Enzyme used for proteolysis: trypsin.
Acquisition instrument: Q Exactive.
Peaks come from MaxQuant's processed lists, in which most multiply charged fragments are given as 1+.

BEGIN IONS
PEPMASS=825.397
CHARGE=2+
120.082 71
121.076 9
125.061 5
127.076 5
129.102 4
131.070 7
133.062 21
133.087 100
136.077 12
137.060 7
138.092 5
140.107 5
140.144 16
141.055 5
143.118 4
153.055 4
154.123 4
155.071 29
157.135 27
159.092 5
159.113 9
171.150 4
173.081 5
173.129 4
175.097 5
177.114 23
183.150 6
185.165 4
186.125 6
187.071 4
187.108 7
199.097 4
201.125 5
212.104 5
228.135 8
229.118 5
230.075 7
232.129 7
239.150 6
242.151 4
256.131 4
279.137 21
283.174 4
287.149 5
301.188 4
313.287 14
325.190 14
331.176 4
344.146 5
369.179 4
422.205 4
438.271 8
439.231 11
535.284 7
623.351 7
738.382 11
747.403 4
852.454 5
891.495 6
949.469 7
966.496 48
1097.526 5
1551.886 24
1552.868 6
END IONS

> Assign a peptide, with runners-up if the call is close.
NPLNLADLDMFSSVN, secure, 99%

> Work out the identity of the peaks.
120.082 (imm(F)) | 966.496 (b9) | 133.062 (y1) | 325.190 (b3) | 738.382 (b7) | 439.231 (b4) | 438.271 (internal PLNL) | 535.284 (b5-NH3) | 232.129 (y2) | 623.351 (b6) | 949.469 (b9-NH3) | 344.146 (internal DLD) | 212.104 (b2) | 1097.526 (b10) | 422.205 (b4-NH3)

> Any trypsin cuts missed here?
No missed sites.